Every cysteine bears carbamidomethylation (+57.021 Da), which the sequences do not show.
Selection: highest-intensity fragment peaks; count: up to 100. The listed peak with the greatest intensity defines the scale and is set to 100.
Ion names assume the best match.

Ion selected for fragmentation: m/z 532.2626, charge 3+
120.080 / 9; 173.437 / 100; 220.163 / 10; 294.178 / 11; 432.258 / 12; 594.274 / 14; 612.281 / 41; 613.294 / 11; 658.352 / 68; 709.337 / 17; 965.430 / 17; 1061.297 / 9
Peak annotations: y4 (432.258), y6 +PE (658.352), b5 (612.281), b6 +P (709.337), b5-H2O (594.274)
First choice: HLMTEPPMPEVSAR - 90%
Modifications: none; Monoisotopic mass: 1593.7643 Da; Precursor error: +1.0 ppm; Intensity explained: 48%; Protein: Protein PTHB1 (Bbs9, Q811G0); Position in protein: 867-880

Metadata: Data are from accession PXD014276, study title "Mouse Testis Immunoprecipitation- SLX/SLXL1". The biological material was derived from Mus musculus. Testis lysate IP with SLX/SLXL1 antibody on protein A Dynabeads, on-bead trypsin digestion, C18 desalting, nano LC (C18 50 cm, 180 min gradient), Orbitrap Fusion, data-dependent CID. Sample details: material: testis lysate; treatment: SLX/SLXL1 antibody immunoprecipitation. Proteins were cut into peptides with trypsin. Fragmentation mode: HCD.